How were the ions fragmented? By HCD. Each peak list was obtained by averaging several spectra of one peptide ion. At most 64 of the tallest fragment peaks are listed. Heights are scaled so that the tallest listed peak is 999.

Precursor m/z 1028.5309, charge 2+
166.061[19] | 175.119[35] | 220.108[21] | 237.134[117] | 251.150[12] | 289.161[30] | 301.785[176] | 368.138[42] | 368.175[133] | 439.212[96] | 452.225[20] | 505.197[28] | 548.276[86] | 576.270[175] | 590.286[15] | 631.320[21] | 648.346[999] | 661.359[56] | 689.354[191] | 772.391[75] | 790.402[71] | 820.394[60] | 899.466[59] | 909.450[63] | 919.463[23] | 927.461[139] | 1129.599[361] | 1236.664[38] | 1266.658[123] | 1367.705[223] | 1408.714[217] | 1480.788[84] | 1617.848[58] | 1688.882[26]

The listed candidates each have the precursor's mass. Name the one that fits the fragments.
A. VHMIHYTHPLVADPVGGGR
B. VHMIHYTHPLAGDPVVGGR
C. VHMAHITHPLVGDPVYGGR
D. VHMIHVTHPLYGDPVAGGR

Answer: C
Looking at matched b and y ions, we get 5 for A, 5 for B, 21 for C and 5 for D.

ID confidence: 0.99
Annotation:
648.346  y6
1129.599  y11
1367.705  y13
1408.714  b13
689.354  b6
576.270  b5
927.461  b8
368.175  b3
1266.658  y12
237.134  b2
439.212  b4
548.276  a5
1480.788  y14
772.391  b7-H2O
790.402  b7
909.450  b8-H2O
820.394  y8
899.466  a8
1617.848  y15
661.359  a6
1236.664  b11
175.119  y1
289.161  y3
1688.882  y16
919.463  y9
631.320  y6-NH3
452.225  y4
251.150  int(HI)